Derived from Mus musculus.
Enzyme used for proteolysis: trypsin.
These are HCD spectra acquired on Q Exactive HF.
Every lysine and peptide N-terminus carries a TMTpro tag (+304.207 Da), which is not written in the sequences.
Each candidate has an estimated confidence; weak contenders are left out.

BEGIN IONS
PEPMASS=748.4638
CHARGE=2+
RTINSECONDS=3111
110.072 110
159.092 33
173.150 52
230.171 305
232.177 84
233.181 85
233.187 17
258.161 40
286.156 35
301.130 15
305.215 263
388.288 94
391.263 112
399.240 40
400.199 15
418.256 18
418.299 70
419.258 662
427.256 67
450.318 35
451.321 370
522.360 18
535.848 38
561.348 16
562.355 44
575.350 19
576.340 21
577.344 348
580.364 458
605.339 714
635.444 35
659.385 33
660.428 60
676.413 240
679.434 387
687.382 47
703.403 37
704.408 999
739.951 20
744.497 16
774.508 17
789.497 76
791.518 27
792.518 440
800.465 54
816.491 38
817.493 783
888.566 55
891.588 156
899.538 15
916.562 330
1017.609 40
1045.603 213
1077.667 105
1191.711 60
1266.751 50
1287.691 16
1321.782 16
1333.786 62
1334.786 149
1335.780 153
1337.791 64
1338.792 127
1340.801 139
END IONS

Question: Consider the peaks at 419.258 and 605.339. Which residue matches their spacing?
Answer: The interval measures 186.081 and matches tryptophan (W), residue mass 186.079.

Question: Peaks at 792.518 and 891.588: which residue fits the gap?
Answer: Gap 99.070: valine (V), residue mass 99.068.

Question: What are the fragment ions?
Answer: b3 at 704.41, b4 at 817.49, b2 at 605.34, b1 at 419.26, y2 at 580.36, y4 at 792.52, y3 at 679.43, y1 at 451.32, a2 at 577.34, b5 at 916.56, whole tag at 305.22, a3 at 676.41, b6 at 1045.60, y5 at 891.59, a1 at 391.26, y6 at 1077.67, a4 at 789.50, a5 at 888.57, b4-NH3 at 800.47, b3-NH3 at 687.38, y2-H2O at 562.36, int. WV-CO at 258.16, int. WVL at 399.24, a6 at 1017.61, int. WV at 286.16, imm. W at 159.09, p-NH3++ at 739.95, y4-H2O at 774.51, b5-NH3 at 899.54

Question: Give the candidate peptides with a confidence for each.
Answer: NWVLVEK (prob. 99%)